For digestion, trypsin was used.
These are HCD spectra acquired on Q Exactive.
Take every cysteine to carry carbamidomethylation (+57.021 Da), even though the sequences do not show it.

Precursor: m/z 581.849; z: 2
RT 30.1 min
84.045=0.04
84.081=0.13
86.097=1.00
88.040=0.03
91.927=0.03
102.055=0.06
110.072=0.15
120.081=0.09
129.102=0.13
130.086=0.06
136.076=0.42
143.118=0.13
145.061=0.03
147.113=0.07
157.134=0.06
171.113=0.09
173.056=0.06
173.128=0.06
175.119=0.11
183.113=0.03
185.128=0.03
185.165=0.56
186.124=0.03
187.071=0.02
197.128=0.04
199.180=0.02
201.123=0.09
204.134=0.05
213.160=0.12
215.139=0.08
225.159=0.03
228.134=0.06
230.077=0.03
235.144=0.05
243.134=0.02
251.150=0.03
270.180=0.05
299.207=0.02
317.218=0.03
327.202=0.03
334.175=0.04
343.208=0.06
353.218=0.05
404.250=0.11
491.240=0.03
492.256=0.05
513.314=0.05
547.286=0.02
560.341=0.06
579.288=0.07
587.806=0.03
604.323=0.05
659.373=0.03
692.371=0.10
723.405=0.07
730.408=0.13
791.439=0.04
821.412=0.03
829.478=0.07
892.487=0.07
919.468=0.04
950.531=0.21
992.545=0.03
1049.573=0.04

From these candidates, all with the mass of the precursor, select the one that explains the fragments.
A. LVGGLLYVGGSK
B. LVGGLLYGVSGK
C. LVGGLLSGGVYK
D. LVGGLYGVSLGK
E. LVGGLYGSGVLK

D, peptide LVGGLYGVSLGK. Ion types: b and y; matched: 6 for A, 7 for B, 6 for C, 10 for D and 7 for E.

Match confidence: 0.99
Assignments: imm K-NH3 at 84.081 | imm L/I at 86.097 | y1-H2O at 129.102 | y1-NH3 at 130.086 | imm Y at 136.076 | y1 at 147.113 | int. SL-CO at 173.128 | int. SL-H2O at 183.113 | a2 at 185.165 | y2-H2O at 186.124 | int. SL at 201.123 | y2 at 204.134 | b2 at 213.160 | int. GGL at 228.134 | b3 at 270.180 | y3-H2O at 299.207 | y3 at 317.218 | b4 at 327.202 | int. GLY at 334.175 | y4 at 404.250 | y6 at 560.341 | y7 at 723.405 | y10 at 950.531
Probably mixed in: GLVTVLSGPYR (2+, m/z 581.34): b2 at 171.113 | y1 at 175.119 | y4 at 492.256 | y5 at 579.288 | y6 at 692.371 | y7 at 791.439 | y8 at 892.487